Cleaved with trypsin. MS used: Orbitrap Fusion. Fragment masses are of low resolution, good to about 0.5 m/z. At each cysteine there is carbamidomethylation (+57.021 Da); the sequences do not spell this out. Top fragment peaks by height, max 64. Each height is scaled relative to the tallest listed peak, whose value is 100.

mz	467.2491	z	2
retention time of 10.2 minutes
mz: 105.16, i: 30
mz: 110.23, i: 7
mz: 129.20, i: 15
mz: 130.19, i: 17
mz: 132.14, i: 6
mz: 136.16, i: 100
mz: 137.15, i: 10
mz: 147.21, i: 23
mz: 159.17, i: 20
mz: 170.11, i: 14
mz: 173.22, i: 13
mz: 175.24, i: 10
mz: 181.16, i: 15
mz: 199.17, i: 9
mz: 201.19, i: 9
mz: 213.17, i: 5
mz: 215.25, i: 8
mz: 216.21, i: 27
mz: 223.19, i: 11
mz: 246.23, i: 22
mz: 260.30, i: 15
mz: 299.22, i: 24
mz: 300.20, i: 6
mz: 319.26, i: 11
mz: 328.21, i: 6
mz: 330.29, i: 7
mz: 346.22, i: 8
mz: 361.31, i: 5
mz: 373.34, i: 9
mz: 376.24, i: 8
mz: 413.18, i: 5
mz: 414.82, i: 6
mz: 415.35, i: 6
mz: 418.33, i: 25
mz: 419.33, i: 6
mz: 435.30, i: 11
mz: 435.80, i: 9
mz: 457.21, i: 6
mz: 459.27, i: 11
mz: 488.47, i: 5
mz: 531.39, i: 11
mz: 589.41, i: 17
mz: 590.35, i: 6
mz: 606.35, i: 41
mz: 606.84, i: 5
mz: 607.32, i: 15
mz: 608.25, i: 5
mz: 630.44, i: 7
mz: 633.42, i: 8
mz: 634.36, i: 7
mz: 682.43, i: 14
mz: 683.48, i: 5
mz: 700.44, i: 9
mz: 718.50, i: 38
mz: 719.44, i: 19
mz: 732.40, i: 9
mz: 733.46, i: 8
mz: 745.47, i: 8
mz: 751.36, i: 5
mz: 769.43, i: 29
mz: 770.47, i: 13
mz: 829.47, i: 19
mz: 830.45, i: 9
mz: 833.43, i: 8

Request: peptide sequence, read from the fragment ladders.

The precursor m/z of 467.2491 at charge 2+ translates to a neutral mass of 932.484 Da.

Reading from the C-terminal end, the y series starts at water plus a proton (19.018):
y1 147.21: +128.19 = K/Q
y2 260.30: +113.09 = L/I
y3 373.34: +113.04 = L/I
y4 488.47: +115.13 = D
y5 589.41: +100.94 = T
y6 718.50: +129.09 = E
Interval from the last y ion to the full peptide (MH+): 214.99 = a mass that would fit K/Q + S, or N + T

Reading, N- to C-terminus: {214.99}ETDLL(K/Q) (unresolved stretches are given as masses). Any L could be I.

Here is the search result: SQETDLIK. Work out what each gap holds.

214.99: SQ, 215.091 by calculation
Its calculated mass is 932.481 Da, and the precursor gives 932.484.

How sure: near certain
Fragment annotation:
ion	m/z
y6	718.50
b7-H2O	769.43
b2	216.21
y1	147.21
y7-NH3	829.47
y6 13C	719.44
y5	589.41
y1-NH3	130.19
y1-H2O	129.20
y2	260.30
y3	373.34
y7-NH3 13C	830.45
b2-NH3	199.17
y6-H2O	700.44
b3-NH3	328.21
y5 13C	590.35
y4	488.47